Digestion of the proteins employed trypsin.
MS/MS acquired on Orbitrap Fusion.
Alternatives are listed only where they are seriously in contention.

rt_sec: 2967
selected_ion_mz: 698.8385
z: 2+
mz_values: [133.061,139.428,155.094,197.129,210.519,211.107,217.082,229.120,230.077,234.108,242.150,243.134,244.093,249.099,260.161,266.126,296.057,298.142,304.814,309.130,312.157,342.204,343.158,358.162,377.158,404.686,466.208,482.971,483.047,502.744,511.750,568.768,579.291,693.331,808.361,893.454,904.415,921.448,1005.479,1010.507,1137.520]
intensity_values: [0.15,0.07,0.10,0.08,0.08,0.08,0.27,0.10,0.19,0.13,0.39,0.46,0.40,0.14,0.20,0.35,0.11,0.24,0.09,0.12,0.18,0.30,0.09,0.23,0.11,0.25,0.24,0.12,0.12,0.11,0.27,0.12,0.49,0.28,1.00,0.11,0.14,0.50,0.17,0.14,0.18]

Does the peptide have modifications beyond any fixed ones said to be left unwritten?
No, there is none to report.

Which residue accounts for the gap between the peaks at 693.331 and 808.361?
The spacing comes out at 115.030. That corresponds to aspartate (D), residue mass 115.027.

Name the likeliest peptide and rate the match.
HQEALNDLTDQL
Confidence: almost certain

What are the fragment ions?
217.082 = internal-TD | 229.120 = internal-DL | 230.077 = internal-ND | 242.150 = y2-H2O | 243.134 = y2-NH3 | 244.093 = internal-DQ | 249.099 = b2-NH3 | 260.161 = y2 | 266.126 = b2 | 358.162 = y3-NH3 | 377.158 = b3-H2O | 404.686 = b7++ | 466.208 = b4 | 502.744 = b9-H2O++ | 511.750 = b9++ | 579.291 = b5 | 693.331 = b6 | 808.361 = b7 | 893.454 = a8 | 904.415 = b8-NH3 | 921.448 = b8 | 1137.520 = b10

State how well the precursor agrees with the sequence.
Calculation gives m/z 698.8388, hence an error of -0.4 ppm.

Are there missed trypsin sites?
No.

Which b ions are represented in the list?
b2, b4, b5, b6, b7, b8, b9 and b10.